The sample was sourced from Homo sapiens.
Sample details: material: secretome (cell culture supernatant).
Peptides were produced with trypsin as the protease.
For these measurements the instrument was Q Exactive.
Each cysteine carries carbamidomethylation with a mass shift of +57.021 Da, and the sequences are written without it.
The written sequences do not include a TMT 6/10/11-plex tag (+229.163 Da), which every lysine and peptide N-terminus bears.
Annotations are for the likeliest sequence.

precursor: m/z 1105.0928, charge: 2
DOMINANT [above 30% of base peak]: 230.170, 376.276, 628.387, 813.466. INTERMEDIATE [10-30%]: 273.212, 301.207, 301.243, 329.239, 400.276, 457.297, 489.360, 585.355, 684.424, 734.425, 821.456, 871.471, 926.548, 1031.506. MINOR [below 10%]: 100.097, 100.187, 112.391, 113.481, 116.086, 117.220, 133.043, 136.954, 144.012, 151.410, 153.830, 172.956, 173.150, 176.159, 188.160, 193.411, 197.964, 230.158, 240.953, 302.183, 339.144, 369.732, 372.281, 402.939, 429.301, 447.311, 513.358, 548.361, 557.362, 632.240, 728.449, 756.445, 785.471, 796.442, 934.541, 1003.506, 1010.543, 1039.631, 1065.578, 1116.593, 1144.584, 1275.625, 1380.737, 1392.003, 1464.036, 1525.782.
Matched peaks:
133.04 C(cam) immonium
230.17 intact tag
273.21 a1
301.21 b1
372.28 a2
376.28 y1
400.28 b2
429.30 y2-H2O
447.31 y2
513.36 b3
548.36 y3
628.39 b4
728.45 a6
734.43 y5
756.45 b6
821.46 y6
871.47 b7
934.54 y7
1003.51 a8
1031.51 b8
1065.58 y8
1116.59 a9
1144.58 b9
1275.63 b10
Ranking:
- AVLDGADCIMLSGETAK (0.90)
Modifications: only the fixed ones | Formula: C88[13C]8H163N21[15N]2O31S2 | Theoretical neutral mass: 2208.1536 Da | Backbone bonds with an ion: 14 of 16 | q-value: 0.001 | Precursor neutral mass: 2208.171 Da | Termini: one end was not made by the enzyme